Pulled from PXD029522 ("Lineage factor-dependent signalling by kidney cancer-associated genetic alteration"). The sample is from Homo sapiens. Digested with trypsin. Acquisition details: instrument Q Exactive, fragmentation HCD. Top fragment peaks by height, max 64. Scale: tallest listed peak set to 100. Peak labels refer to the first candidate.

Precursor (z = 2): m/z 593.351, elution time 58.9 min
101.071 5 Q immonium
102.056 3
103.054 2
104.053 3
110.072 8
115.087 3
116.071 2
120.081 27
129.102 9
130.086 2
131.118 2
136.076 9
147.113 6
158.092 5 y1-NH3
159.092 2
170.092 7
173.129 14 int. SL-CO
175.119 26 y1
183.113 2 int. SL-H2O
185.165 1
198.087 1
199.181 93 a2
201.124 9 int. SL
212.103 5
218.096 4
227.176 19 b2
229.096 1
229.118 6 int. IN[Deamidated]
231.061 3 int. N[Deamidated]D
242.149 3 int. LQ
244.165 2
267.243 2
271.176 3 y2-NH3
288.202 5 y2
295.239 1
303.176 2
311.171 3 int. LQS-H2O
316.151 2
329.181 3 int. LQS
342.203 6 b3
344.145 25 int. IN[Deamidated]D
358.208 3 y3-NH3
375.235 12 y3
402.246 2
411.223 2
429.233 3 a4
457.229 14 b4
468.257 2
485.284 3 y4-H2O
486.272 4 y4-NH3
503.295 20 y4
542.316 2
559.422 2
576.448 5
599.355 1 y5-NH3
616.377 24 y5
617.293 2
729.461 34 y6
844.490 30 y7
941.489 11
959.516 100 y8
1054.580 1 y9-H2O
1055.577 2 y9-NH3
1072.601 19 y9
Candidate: IIN[Deamidated]DLLQSLR
Assignment confidence: 99%
Monoisotopic mass: 1184.6765 Da; Intensity explained: 79%; Cleavages seen: 9 of 9; Source protein: Far upstream element-binding protein 2 (KHSRP, Q92945); Position in protein: 385-394; Observed mass: 1184.687 Da